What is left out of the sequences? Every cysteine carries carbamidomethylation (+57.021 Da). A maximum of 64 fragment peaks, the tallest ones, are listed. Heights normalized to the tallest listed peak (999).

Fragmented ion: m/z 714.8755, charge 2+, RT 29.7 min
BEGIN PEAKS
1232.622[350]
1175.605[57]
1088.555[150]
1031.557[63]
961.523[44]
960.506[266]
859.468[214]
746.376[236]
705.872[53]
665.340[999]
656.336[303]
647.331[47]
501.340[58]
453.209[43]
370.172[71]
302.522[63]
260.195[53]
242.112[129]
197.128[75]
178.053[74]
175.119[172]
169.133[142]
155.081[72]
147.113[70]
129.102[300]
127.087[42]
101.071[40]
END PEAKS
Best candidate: VPGSGATINQSLER (99%)
Modified residues: none
Chemical formula: C59H101N19O22
Precursor mass error: -0.3 ppm
Protein: succinate dehydrogenase (sdhA, Q0RE27)
Taxon: Frankia alni
Precursor neutral mass: 1427.736 Da
Order not shown by the fragments: N9-E13
Matched peaks: 101.07 (immonium Q); 127.09 (internal PG-CO); 155.08 (internal PG); 169.13 (a2); 175.12 (y1); 197.13 (b2); 242.11 (internal PGS); 370.17 (internal PGSGA); 656.34 (y13-H2O++); 665.34 (y13++); 705.87 (prec-H2O++); 746.38 (y6); 859.47 (y7); 960.51 (y8); 1031.56 (y9); 1088.56 (y10); 1175.61 (y11); 1232.62 (y12)

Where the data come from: Taxon: Frankia alni. Sample details: strain: ACN14a. enzyme=trypsin. Acquisition instrument: Q Exactive HF.